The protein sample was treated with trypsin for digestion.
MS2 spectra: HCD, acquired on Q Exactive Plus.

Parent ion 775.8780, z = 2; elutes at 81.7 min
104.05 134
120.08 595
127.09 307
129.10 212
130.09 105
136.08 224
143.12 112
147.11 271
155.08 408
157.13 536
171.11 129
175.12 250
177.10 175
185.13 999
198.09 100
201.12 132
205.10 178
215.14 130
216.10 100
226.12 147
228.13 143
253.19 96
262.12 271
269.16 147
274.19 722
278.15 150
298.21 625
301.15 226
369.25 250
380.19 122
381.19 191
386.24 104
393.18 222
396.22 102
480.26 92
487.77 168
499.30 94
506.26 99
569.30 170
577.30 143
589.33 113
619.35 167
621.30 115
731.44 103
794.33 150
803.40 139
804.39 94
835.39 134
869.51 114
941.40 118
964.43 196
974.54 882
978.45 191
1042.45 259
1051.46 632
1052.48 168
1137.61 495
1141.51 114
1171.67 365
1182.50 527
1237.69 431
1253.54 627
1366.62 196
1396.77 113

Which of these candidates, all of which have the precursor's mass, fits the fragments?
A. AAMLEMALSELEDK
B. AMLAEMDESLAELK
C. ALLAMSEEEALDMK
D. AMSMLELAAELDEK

Which one? C, ALLAMSEEEALDMK. b and y ions with a match: 1 for A, 1 for B, 14 for C and 1 for D.

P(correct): 99%
Annotated peaks:
- y_1, 147.11
- y_2, 278.15
- y_3, 393.18
- y_4, 506.26
- y_5, 577.30
- y_7, 835.39
- y_8, 964.43
- y_9, 1051.46
- y_10, 1182.50
- y_11, 1253.54
- y_12, 1366.62
- b_2, 185.13
- b_3, 298.21
- b_4, 369.25
- y_1-18, 129.10
- y_1-17, 130.09
- a_2, 157.13
- Imm-M, 104.05